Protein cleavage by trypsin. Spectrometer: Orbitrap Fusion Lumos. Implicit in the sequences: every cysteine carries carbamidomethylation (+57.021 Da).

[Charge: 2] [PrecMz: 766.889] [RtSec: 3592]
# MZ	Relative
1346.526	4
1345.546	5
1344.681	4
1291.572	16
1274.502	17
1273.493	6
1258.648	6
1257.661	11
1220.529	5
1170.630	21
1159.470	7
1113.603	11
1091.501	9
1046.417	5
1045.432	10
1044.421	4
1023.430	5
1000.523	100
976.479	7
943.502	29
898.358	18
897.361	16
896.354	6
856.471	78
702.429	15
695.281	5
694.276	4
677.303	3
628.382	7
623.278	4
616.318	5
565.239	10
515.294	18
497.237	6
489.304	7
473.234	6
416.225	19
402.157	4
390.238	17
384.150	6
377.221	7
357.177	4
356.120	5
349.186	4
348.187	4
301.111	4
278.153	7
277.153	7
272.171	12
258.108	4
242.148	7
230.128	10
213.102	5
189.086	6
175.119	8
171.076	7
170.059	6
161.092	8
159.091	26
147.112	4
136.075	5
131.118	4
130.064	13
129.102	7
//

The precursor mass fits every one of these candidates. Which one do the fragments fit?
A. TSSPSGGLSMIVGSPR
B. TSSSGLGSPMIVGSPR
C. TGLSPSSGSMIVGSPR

B; TSSSGLGSPMIVGSPR.

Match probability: 99%
Peak assignments: y10 1000.523, y8 856.471, y9 943.502, y12 1170.630, y4 416.225, y5 515.294, y2 272.171, y11 1113.603, y13 1257.661, a2 161.092, y1 175.119, b2-H2O 171.076, y6 628.382, b2 189.086, y14 1344.681, b3-H2O 258.108, b5-H2O 402.157, b8 677.303